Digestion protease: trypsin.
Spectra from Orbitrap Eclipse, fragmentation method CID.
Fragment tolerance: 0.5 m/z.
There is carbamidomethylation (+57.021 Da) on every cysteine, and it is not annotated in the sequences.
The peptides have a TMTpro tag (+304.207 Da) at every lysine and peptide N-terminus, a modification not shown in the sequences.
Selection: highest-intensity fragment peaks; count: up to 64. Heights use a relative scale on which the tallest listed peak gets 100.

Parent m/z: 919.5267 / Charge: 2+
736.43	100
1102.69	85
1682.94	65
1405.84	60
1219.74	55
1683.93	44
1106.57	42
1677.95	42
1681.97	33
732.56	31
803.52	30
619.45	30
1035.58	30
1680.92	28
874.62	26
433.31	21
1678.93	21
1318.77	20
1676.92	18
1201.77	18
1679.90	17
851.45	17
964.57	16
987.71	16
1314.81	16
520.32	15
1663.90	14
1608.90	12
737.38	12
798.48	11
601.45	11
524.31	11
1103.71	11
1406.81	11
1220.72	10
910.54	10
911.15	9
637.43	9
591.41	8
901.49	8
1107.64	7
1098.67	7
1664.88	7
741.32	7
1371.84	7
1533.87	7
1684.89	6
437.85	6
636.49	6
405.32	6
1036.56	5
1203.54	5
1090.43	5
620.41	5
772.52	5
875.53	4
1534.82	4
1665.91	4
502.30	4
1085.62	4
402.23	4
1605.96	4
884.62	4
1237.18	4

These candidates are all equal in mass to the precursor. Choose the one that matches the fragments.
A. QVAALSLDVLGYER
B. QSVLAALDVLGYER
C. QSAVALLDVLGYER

B = QSVLAALDVLGYER.

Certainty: 90%
Explained peaks: a1 (405.32), b1 (433.31), b2-H2O (502.30), b2 (520.32), y4 (524.31), a3 (591.41), b3-H2O (601.45), b3 (619.45), y5 (637.43), b4 (732.56), y6 (736.43), y6 13C (737.38), b5 (803.52), y7 (851.45), b6 (874.62), b6 13C (875.53), prec-H2O 2+ (910.54), y8 (964.57), b7 (987.71), y9 (1035.58), y9 13C (1036.56), b8-NH3 (1085.62), b8 (1102.69), b8 13C (1103.71), y10 (1106.57), y10 13C (1107.64), b9 (1201.77), y11 (1219.74), y11 13C (1220.72), b10 (1314.81), y12 (1318.77), b11 (1371.84), y13 (1405.84), y13 13C (1406.81), b13 (1663.90), b13 13C (1664.88)